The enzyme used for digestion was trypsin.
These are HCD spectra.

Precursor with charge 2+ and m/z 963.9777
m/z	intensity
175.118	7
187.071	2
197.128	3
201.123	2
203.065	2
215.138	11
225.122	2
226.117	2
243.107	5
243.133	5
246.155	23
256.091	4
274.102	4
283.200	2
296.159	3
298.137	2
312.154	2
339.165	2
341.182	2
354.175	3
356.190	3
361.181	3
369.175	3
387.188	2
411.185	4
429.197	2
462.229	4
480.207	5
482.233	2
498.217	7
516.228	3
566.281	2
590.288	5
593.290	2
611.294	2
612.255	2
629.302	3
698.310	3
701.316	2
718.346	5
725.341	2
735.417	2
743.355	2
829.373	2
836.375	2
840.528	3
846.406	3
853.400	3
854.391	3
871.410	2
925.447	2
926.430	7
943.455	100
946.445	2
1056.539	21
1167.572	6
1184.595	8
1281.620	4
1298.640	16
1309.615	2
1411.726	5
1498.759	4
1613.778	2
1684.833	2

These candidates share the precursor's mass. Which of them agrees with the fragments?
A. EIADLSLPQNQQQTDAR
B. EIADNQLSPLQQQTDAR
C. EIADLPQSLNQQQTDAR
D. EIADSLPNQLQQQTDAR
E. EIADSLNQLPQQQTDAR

E, EIADSLNQLPQQQTDAR. The b and y ion matches total 15 for A, 14 for B, 12 for C, 16 for D and 20 for E.

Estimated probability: 0.99
Fragment assignments: y1+ +R = 175.118; y2+ +A = 246.155; y3+ +D = 361.181; y4+ +T = 462.229; y5+ +Q = 590.288; y6+ +Q = 718.346; y7+ +Q = 846.406; y8+ +P = 943.455; y9+ +L = 1056.539; y10+ +Q = 1184.595; y11+ +N = 1298.640; y12+ +L = 1411.726; y13+ +S = 1498.759; y14+ +D = 1613.778; y15+ +A = 1684.833; b2+ +EI = 243.133; b4+ +AD = 429.197; b5+ +S = 516.228; b7+ +LN = 743.355; b8+ +Q = 871.410; y6-NH3+ = 701.316; y7-NH3+ = 829.373; y8-H2O+ = 925.447; y8-NH3+ = 926.430; y10-NH3+ = 1167.572; y11-NH3+ = 1281.620; b2-H2O+ = 225.122; b3-H2O+ = 296.159; b4-H2O+ = 411.185; b5-H2O+ = 498.217; b7-H2O+ = 725.341; b8-H2O+ = 853.400; b8-NH3+ = 854.391; a2+ = 215.138; internal AD = 187.071; internal SL = 201.123; internal DS = 203.065; internal PQ = 226.117; internal NQ = 243.107; internal ADS-H2O = 256.091; internal ADS = 274.102; internal PQQ = 354.175; internal LNQ = 356.190; internal IADS = 387.188; internal PQQQ = 482.233; internal PQQQTD = 698.310